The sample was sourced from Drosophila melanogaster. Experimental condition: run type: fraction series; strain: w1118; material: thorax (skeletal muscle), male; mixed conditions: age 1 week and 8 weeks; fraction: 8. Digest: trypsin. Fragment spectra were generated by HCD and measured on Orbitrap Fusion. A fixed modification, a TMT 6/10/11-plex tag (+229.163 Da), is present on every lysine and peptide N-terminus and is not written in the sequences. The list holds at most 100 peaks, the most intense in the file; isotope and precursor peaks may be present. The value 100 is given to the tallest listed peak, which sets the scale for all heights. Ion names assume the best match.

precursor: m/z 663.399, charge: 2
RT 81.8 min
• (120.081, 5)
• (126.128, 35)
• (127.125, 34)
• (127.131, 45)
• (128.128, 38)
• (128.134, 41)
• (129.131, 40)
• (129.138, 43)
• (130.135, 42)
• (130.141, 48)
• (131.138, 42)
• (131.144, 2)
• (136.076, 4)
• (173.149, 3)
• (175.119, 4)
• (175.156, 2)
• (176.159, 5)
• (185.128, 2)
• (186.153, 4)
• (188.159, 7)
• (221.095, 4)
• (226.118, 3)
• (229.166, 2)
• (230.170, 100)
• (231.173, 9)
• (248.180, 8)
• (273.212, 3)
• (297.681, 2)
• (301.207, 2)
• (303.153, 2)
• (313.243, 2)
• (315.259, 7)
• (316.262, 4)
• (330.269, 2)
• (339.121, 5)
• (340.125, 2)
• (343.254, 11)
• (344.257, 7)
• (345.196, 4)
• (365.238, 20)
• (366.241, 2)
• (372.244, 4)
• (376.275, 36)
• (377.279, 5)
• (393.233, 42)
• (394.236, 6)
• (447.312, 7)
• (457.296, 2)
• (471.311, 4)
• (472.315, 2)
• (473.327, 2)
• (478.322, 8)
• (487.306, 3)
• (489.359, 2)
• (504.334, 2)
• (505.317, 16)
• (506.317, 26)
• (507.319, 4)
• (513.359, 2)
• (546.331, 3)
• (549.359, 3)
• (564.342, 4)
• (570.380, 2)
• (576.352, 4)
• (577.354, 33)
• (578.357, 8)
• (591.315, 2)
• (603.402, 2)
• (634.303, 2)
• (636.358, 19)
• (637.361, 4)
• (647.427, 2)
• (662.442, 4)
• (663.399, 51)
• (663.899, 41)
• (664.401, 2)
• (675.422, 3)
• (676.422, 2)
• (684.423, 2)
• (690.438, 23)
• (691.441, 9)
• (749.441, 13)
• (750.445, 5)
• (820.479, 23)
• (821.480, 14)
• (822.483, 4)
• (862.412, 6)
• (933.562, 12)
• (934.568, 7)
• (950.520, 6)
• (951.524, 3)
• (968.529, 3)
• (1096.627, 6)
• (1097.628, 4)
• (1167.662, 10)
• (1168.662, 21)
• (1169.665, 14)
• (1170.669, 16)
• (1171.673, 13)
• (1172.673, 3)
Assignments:
ion	m/z
tag ion	230.17
precursor^2	663.40
tag reporter	130.14
tag reporter	127.13
tag reporter	129.14
tag reporter	130.14
tag reporter	131.14
b(1)	393.23
precursor^2+i	663.90
tag reporter	128.13
tag reporter	129.13
tag reporter	128.13
y(1)	376.28
tag reporter	126.13
tag reporter	127.13
b(3)	577.35
b(2)	506.32
b(4)	690.44
y(5)	820.48
a(1)	365.24
y(3)	636.36
y(2)	505.32
y(5)+i	821.48
y(4)	749.44
y(6)	933.56
tag ion+i	231.17
b(4)+i	691.44
b(3)+i	578.36
a(2)	478.32
y(6)+i	934.57
b(6)	950.52
b(1)+i	394.24
y(4)+i	750.45
y(1)+i	377.28
b(2)+i	507.32
y(3)+i	637.36
y(5)+2i	822.48
immonium Y	136.08
a(4)	662.44
y(2)-H2O	487.31
b(6)+i	951.52
a(3)	549.36
a(1)+i	366.24
int. IA	185.13
precursor^2+2i	664.40
tag reporter	131.14
What it could be:
  YIALMEK [99%]
Modified residues: only the fixed ones
Elemental formula: C56[13C]8H106N10[15N]2O15S
Theoretical neutral mass: 1324.7830 Da
Explained intensity: 80%
Bond coverage: 6 of 6
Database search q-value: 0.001